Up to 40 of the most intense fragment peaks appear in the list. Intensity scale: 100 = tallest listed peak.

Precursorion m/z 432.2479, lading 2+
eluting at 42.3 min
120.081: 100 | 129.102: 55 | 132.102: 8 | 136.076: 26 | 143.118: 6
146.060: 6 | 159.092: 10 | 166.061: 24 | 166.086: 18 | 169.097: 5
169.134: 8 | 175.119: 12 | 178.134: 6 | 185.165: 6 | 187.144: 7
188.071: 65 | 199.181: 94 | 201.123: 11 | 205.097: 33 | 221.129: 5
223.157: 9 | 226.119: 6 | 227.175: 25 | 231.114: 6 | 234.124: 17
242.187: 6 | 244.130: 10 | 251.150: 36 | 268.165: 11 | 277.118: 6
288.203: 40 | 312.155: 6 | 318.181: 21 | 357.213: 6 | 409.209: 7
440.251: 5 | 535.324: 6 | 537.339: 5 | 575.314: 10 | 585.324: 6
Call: KVEDLFL (0.40); or something unlisted (0.60)
Precursor neutral mass: 862.481 Da
Peak identities:
120.081: 100 Imm-F | 129.102: 55 unknown | 132.102: 8 y1 | 136.076: 26 unknown | 143.118: 6 unknown
146.060: 6 unknown | 159.092: 10 unknown | 166.061: 24 unknown | 166.086: 18 unknown | 169.097: 5 unknown
169.134: 8 unknown | 175.119: 12 unknown | 178.134: 6 unknown | 185.165: 6 unknown | 187.144: 7 unknown
188.071: 65 unknown | 199.181: 94 unknown | 201.123: 11 unknown | 205.097: 33 unknown | 221.129: 5 unknown
223.157: 9 unknown | 226.119: 6 unknown | 227.175: 25 unknown | 231.114: 6 unknown | 234.124: 17 unknown
242.187: 6 unknown | 244.130: 10 unknown | 251.150: 36 unknown | 268.165: 11 unknown | 277.118: 6 unknown
288.203: 40 unknown | 312.155: 6 unknown | 318.181: 21 unknown | 357.213: 6 b3 | 409.209: 7 unknown
440.251: 5 unknown | 535.324: 6 unknown | 537.339: 5 unknown | 575.314: 10 unknown | 585.324: 6 b5

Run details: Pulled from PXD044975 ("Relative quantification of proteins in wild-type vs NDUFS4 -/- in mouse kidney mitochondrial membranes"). Sample source (organism): Mus musculus. Conditions of this sample: material: kidney mitochondrial membranes; genotype: Ndufs4 knockout (-/-); health: Leigh syndrome model; time: age 4-5 weeks. Proteins were digested with trypsin. Acquisition details: instrument Q Exactive HF, fragmentation HCD.